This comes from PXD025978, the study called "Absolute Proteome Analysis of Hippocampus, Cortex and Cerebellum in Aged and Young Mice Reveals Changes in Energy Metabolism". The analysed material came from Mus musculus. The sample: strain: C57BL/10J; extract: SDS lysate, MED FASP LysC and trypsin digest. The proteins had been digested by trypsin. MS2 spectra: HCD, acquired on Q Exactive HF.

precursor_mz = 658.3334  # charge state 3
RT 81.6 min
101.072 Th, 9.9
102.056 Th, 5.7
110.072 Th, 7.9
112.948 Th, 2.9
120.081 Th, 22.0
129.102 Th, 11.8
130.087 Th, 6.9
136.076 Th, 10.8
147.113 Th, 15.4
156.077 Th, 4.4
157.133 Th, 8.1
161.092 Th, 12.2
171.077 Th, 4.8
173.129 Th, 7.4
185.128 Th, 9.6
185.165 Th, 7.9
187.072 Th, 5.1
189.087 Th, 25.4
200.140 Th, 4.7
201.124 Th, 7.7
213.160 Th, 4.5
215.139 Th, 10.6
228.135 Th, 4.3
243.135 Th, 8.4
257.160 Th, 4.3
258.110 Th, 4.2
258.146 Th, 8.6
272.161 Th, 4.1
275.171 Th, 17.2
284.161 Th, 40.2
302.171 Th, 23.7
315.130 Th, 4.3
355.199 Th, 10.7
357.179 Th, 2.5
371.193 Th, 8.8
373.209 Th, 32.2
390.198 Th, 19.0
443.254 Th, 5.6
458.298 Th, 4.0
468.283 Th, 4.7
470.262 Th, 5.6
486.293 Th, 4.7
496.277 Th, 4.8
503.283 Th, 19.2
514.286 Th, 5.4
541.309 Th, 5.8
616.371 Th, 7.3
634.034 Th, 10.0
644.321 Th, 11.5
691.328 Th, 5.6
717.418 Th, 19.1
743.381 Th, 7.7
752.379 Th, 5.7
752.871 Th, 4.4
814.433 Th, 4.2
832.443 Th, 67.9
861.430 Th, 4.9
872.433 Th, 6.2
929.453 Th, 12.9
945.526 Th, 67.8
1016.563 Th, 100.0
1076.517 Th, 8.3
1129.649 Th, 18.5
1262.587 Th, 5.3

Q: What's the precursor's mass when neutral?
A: 1971.978 Da, where the mass equals 3 times (m/z − 1.00728).

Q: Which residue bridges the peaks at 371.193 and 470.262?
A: The peaks are 99.069 apart, matching valine (V) with residue mass 99.068.

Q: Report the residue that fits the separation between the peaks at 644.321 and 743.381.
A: Difference 99.060, in line with valine (V) (residue mass 99.068).

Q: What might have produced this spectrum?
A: IEQVIGAGEFGEVCSGHLK
Confidence in the match: 99%

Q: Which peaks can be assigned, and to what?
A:
mz,ion
101.072,imm. Q
102.056,imm. E
110.072,imm. H
120.081,imm. F
129.102,y1-H2O
130.087,y1-NH3
147.113,y1
215.139,a2
243.135,b2
371.193,b3
470.262,b4
541.309,y5
644.321,y6
743.381,y7
872.433,y8
929.453,y9
1076.517,y10
1262.587,y12

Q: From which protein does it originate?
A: Ephrin type-B receptor 2 (Ephb2, P54763), residues 623 to 641.

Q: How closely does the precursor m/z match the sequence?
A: The theoretical value, m/z 658.3314, yields a relative error of +3.0 ppm.